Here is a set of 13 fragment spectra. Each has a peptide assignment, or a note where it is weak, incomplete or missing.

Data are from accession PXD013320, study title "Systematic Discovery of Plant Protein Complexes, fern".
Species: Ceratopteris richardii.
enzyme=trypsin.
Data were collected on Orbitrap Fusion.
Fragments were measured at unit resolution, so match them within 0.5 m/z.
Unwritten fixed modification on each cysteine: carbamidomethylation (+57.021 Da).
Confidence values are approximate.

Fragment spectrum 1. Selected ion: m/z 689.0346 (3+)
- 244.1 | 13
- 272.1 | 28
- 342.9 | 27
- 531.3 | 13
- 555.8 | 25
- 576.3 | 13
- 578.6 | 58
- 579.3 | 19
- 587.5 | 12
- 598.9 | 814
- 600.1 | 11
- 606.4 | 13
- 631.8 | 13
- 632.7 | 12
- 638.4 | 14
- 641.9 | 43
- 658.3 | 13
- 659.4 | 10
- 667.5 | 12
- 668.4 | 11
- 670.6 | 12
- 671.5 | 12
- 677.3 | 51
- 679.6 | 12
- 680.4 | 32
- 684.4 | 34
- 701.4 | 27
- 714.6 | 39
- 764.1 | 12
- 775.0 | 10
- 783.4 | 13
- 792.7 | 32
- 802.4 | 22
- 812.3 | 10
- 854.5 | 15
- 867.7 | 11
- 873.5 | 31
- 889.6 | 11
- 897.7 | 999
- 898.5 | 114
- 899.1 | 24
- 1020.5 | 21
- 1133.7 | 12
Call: DGVPIGVGTHDYAVPWIIR 0.99
Assigned peaks: 897.7: y16++, 598.9: y16+++, 641.9: b13++, 714.6: y12++, 684.4: y5, 792.7: y14++, 272.1: b3, 342.9: y5++

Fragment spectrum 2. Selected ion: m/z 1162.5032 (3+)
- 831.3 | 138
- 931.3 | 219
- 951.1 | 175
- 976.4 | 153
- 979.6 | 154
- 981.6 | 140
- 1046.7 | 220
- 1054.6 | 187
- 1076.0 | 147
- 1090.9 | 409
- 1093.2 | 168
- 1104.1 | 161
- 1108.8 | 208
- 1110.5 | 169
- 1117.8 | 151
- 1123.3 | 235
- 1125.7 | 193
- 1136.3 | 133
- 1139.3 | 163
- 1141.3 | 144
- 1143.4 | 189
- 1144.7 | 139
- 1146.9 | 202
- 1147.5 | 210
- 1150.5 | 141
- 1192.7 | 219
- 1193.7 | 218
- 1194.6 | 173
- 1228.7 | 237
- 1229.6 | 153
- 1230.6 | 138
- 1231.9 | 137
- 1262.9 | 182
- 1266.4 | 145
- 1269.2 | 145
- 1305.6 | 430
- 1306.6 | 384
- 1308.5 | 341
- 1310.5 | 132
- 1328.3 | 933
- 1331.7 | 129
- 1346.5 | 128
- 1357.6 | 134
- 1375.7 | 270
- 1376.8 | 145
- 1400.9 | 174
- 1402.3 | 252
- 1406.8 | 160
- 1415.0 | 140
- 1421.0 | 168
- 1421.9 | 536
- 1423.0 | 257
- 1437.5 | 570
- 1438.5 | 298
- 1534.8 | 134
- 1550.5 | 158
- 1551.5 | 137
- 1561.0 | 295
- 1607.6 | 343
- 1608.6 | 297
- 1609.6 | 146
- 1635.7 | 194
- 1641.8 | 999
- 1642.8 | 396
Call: YKYDNFPTYITQTGWGIEDEDDNLDDDSR 0.90
Assigned peaks: 1328.3: y23++, 1437.5: y12, 1305.6: b10, 1090.9: y19++, 1306.6: b10 isotope, 1607.6: y14, 1308.5: y11, 1438.5: y12 isotope, 1608.6: y14 isotope, 1635.7: b13, 1550.5: y13, 976.4: y17++, 1269.2: b21++, 831.3: b6, 1551.5: y13 isotope, 1534.8: b12

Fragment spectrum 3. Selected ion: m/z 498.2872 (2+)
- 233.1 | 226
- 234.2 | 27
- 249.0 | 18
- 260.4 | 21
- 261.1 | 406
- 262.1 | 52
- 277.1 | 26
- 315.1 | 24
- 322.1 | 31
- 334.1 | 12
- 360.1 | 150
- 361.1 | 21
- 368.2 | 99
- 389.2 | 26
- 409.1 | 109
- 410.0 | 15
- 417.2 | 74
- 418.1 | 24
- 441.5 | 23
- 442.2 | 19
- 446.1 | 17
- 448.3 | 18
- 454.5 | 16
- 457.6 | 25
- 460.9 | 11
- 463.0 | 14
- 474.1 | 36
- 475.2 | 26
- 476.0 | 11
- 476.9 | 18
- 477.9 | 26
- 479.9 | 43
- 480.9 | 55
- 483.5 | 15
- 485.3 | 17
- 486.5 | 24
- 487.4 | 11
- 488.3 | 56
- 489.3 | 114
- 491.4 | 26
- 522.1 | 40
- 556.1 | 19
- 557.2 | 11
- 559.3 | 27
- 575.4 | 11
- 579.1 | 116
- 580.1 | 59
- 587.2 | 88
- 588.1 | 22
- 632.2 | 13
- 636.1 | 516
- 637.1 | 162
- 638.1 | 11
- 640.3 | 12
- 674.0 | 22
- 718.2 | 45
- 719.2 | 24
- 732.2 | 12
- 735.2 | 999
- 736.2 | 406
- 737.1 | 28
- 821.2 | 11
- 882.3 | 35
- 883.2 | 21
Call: LFVGGLSFR 0.50; alternatively LFVGGISFR 0.50
Leucine and isoleucine cannot be told apart here.
Assigned peaks for the leading candidate: 735.2: y7, 636.1: y6, 261.1: b2, 736.2: y7 isotope, 233.1: a2, 637.1: y6 isotope, 360.1: b3, 579.1: y5, 489.3: prec-H2O++, 409.1: y3, 368.2: y7++, 587.2: b6, 417.2: b4, 580.1: y5 isotope, 718.2: y7-NH3, 522.1: y4, 474.1: b5, 882.3: y8, 322.1: y2, 559.3: a6, 719.2: y7-NH3 isotope, 418.1: b4 isotope, 441.5: y8++, 588.1: b6 isotope, 883.2: y8 isotope, 361.1: b3 isotope, 410.0: y3 isotope

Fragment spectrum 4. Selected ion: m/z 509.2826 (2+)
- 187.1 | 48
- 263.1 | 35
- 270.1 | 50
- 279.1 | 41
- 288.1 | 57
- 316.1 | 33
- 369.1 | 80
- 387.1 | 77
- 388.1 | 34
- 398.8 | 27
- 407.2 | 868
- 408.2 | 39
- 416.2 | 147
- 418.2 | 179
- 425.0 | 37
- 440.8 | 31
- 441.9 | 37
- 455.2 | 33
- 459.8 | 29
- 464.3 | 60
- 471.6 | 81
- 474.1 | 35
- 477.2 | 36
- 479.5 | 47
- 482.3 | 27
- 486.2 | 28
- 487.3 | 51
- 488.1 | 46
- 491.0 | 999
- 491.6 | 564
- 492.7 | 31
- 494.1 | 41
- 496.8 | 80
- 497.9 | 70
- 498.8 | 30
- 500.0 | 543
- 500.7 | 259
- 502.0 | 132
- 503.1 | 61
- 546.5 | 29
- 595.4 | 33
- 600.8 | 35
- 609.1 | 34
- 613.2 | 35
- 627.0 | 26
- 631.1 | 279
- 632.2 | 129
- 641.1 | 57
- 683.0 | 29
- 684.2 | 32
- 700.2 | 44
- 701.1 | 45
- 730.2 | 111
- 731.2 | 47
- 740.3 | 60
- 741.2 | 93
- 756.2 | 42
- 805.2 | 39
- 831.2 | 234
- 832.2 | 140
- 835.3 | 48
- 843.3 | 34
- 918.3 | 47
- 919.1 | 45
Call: VSTVEDVLR 0.99
Assigned peaks: 407.2: y7-H2O++, 500.0: prec-H2O++, 631.1: y5 or b6, 831.2: y7, 416.2: y7++, 832.2: y7 isotope, 502.0: y4, 730.2: y6 or b7, 369.1: b4-H2O or y3-H2O, 187.1: b2, 918.3: y8, 843.3: b8

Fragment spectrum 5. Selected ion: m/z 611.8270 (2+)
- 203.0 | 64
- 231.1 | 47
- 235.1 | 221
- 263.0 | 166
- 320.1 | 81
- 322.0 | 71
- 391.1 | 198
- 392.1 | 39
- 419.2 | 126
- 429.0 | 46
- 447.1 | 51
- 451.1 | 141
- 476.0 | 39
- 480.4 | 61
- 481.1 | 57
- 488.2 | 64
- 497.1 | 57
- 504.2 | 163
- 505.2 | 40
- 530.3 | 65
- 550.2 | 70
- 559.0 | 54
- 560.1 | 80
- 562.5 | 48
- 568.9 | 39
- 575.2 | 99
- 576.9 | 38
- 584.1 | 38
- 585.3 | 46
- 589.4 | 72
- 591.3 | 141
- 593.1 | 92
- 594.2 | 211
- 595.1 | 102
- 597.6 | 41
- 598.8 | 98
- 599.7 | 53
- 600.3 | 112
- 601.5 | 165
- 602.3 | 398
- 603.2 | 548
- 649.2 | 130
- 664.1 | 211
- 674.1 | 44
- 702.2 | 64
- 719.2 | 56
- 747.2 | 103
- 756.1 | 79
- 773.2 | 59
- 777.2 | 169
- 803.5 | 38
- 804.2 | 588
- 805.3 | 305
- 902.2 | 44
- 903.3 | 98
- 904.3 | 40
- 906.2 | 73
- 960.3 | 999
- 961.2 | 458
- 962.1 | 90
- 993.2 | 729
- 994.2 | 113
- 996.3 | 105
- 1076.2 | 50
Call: YVGVGNEPFLK 0.99
Assigned peaks: 960.3: y9, 804.2: y7, 961.2: y9 isotope, 805.3: y7 isotope, 235.1: a2, 391.1: a4, 263.0: b2, 504.2: y4, 419.2: b4, 747.2: y6, 903.3: y8, 320.1: b3, 530.3: y10++, 702.2: b7-NH3, 719.2: b7, 1076.2: b10, 505.2: y4 isotope, 904.3: y8 isotope, 476.0: b5

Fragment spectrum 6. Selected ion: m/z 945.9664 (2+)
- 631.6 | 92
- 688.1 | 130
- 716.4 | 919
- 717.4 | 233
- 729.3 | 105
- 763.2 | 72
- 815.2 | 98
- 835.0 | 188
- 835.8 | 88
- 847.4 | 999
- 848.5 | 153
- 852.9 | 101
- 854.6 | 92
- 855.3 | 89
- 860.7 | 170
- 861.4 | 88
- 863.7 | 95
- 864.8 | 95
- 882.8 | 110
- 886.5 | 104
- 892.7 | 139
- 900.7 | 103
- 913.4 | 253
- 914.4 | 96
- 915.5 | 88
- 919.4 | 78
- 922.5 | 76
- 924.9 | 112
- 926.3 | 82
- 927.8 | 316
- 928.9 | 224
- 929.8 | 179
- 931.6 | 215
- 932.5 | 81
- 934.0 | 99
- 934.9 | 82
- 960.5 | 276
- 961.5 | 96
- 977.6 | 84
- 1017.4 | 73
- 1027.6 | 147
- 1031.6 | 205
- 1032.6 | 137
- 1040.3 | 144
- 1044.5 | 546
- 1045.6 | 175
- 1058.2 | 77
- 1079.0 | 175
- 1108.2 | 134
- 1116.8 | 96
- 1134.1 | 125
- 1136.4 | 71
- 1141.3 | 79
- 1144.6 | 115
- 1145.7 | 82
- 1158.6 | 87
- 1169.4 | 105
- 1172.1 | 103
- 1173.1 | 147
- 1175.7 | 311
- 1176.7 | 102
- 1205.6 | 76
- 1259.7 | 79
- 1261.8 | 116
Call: ENIDQFLAIMPEDSLR 0.90
Assigned peaks: 847.4: y7, 716.4: y6, 1044.5: b9, 1175.7: b10, 960.5: y8, 913.4: b8-H2O, 717.4: y6 isotope, 931.6: b8, 1031.6: y9, 1045.6: b9 isotope, 848.5: y7 isotope, 1027.6: b9-NH3, 1032.6: y9 isotope, 1144.6: y10, 729.3: b6-H2O, 1176.7: b10 isotope, 914.4: b8-H2O isotope, 961.5: y8 isotope, 1158.6: b10-NH3, 1145.7: y10 isotope, 932.5: b8 isotope

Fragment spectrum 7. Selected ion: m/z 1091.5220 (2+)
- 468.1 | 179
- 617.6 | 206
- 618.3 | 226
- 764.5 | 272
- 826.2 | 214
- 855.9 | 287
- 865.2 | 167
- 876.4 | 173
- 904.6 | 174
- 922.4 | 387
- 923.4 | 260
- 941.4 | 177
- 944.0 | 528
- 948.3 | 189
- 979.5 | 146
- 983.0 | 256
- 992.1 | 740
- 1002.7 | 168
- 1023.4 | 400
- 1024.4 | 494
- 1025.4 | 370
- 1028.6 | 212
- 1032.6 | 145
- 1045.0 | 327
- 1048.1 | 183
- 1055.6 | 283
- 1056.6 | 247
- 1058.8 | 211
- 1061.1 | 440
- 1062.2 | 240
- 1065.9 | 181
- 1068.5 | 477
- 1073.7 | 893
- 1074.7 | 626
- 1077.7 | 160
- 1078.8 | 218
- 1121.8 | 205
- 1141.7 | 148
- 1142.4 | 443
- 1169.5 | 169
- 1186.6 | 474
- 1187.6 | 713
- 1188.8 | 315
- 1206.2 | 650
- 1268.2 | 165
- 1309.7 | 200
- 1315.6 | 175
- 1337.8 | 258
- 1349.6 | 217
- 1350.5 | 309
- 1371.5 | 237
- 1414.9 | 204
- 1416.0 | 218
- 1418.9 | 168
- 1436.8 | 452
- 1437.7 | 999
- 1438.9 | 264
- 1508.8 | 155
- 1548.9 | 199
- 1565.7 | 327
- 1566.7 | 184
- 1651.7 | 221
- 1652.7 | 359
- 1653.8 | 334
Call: TVSSGVSGASYYTGTFNTINR 0.99
Assigned peaks: 1186.6: y10, 1436.8: y12, 1023.4: y9, 922.4: y8, 1565.7: b16, 764.5: y6, 923.4: y8 isotope, 618.3: b7, 1651.7: y15, 1349.6: y11, 1566.7: b16 isotope, 904.6: y17++, 1169.5: y10-NH3

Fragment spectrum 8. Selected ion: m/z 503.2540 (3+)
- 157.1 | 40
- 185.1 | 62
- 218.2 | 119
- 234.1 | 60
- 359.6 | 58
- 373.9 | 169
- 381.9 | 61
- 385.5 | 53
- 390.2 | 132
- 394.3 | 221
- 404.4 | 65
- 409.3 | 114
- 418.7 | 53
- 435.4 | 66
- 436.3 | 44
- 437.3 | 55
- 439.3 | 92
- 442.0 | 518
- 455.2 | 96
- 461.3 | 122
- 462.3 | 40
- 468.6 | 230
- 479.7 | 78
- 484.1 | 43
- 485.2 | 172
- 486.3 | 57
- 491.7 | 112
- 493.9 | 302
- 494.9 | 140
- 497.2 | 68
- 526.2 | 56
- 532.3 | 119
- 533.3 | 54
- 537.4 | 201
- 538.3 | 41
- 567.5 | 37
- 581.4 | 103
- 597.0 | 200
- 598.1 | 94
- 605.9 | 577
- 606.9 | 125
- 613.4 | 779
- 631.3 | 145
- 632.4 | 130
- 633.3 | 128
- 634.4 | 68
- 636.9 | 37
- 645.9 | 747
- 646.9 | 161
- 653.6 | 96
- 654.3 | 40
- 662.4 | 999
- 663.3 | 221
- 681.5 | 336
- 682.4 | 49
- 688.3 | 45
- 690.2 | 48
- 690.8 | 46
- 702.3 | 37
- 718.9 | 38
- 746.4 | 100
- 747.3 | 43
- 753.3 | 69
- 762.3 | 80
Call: ALLHSSHMFHEAK 0.99
Assigned peaks: 662.4: y11++, 645.9: b11++, 605.9: y10++, 442.0: y11+++, 681.5: b12++, 493.9: y8++, 537.4: y9++, 373.9: b7++, 631.3: y5, 218.2: y2, 581.4: b10++, 746.4: b7, 439.3: b8++, 762.3: y6, 435.4: b4, 185.1: b2, 484.1: y4, 747.3: b7 isotope, 157.1: a2, 718.9: y12++

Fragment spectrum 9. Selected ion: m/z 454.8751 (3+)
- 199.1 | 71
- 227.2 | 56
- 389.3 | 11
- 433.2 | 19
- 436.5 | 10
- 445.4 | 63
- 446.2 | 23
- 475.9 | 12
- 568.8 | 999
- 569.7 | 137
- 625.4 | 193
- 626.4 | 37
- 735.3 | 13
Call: ILGEEHYDCAR 0.90
Assigned peaks: 568.8: y9++, 625.4: y10++, 199.1: a2, 227.2: b2

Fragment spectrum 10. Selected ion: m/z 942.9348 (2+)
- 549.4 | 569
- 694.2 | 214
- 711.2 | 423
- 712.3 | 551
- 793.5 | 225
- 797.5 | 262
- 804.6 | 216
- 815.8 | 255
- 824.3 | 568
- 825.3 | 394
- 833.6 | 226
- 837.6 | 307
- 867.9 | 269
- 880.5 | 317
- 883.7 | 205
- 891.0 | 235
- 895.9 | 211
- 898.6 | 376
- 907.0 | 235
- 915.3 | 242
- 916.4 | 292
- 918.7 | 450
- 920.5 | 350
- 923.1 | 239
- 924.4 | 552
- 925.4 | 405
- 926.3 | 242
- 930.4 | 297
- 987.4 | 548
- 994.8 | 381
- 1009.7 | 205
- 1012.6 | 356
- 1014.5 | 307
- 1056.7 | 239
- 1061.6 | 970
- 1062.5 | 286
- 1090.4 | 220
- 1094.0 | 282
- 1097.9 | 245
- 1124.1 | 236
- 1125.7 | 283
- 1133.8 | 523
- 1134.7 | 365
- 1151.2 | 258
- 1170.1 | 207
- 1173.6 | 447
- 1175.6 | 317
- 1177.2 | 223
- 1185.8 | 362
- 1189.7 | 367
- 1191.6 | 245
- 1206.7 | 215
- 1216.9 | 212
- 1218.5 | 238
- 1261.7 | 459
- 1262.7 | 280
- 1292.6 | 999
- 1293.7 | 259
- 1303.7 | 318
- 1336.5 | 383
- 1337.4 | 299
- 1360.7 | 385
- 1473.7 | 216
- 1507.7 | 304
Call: (pyro)-QHEFGEIYWYPFSAK 0.99
Assigned peaks: 1061.6: y8, 549.4: y5, 824.3: b7, 712.3: y6, 987.4: b8, 1173.6: b9, 711.2: b6, 1360.7: y11, 1336.5: b10, 898.6: y7, 1303.7: y10, 1507.7: y12, 1337.4: b10 isotope, 1062.5: y8 isotope, 694.2: b6-NH3

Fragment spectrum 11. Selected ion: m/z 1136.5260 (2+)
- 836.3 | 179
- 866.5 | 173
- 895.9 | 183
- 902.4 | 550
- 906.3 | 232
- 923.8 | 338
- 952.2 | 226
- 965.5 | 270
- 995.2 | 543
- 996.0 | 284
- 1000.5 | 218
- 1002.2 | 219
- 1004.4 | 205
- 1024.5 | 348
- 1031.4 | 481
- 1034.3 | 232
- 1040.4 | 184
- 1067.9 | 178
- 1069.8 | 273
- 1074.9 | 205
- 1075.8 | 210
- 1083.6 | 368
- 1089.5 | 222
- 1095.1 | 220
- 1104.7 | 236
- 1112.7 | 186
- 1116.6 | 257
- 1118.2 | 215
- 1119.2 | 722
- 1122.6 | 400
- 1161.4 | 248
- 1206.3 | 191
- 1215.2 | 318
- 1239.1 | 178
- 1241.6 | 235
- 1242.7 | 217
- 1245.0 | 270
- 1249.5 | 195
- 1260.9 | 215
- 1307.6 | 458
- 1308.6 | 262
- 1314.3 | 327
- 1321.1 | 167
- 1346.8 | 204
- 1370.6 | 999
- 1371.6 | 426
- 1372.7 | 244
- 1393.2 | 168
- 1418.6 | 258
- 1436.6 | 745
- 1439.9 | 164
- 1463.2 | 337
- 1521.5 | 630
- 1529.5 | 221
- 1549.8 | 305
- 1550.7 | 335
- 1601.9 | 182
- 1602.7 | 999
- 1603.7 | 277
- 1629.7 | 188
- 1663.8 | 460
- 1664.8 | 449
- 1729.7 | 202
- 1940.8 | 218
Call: AHAESINLEFEEPLDEDSAR 0.90
Assigned peaks: 1370.6: b12, 1436.6: y12, 902.4: y8, 1031.4: y9, 1663.8: y14, 1307.6: y11, 1664.8: y14 isotope, 1371.6: b12 isotope, 1550.7: y13 isotope, 1549.8: y13, 965.5: b9, 1308.6: y11 isotope, 1418.6: y12-H2O, 1241.6: b11, 1242.7: b11 isotope, 1112.7: b10, 836.3: b8

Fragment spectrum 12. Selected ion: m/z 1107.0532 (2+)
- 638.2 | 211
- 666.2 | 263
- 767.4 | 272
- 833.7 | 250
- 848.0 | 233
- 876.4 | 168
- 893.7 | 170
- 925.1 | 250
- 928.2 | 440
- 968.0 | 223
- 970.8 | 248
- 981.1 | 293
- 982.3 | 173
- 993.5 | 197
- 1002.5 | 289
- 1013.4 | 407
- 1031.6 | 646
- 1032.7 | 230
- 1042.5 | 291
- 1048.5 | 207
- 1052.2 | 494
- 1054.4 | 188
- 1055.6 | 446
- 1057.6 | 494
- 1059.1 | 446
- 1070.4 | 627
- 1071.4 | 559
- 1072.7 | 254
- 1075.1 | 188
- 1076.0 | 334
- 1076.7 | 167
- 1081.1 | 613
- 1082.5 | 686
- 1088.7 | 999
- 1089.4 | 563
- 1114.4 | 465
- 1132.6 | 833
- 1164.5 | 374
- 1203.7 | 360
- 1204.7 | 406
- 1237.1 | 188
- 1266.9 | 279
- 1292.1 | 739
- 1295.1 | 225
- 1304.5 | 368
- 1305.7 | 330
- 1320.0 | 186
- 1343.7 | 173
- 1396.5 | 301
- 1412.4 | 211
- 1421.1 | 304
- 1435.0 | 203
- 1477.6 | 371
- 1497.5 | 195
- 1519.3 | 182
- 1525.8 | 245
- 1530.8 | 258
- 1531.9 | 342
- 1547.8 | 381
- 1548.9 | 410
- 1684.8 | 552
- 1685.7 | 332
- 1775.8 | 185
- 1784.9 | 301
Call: AVCVVHNETATGVTNDLSGIR 0.90
Assigned peaks: 1132.6: y11, 1031.6: y10, 1684.8: y16, 1548.9: y15 isotope, 1547.8: y15, 1164.5: b11-H2O, 1304.5: y13, 1203.7: y12, 1685.7: y16 isotope, 1305.7: y13 isotope, 666.2: b6, 1530.8: y15-NH3, 1032.7: y10 isotope, 638.2: a6, 993.5: b9-NH3

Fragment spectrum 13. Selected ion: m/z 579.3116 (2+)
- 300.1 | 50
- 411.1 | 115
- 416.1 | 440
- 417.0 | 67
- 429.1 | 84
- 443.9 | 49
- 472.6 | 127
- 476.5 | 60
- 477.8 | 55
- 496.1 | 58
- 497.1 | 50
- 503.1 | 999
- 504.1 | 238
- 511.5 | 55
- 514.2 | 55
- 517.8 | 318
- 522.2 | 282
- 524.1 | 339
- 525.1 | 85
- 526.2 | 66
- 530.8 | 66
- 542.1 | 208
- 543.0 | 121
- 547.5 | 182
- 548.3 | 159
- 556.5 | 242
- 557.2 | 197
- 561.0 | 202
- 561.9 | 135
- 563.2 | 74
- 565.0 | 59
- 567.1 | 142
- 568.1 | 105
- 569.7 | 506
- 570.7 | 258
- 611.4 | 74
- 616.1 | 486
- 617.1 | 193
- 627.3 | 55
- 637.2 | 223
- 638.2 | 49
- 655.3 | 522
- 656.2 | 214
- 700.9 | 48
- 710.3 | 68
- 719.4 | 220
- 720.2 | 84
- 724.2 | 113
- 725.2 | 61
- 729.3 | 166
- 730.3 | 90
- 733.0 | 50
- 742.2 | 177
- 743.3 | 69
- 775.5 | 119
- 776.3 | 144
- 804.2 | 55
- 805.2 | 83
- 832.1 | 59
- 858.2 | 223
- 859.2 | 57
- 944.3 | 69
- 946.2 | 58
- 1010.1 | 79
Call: EGIELISPSGR 0.99
Assigned peaks: 503.1: y5, 655.3: b6, 616.1: y6, 416.1: y4, 524.1: b5-H2O, 504.1: y5 isotope, 858.2: y8, 637.2: b6-H2O, 656.2: b6 isotope, 542.1: b5, 617.1: y6 isotope, 742.2: b7, 729.3: y7, 411.1: b4-H2O, 724.2: b7-H2O, 730.3: y7 isotope, 525.1: b5-H2O isotope, 429.1: b4, 743.3: b7 isotope, 417.0: y4 isotope, 725.2: b7-H2O isotope, 859.2: y8 isotope, 627.3: a6, 514.2: a5, 638.2: b6-H2O isotope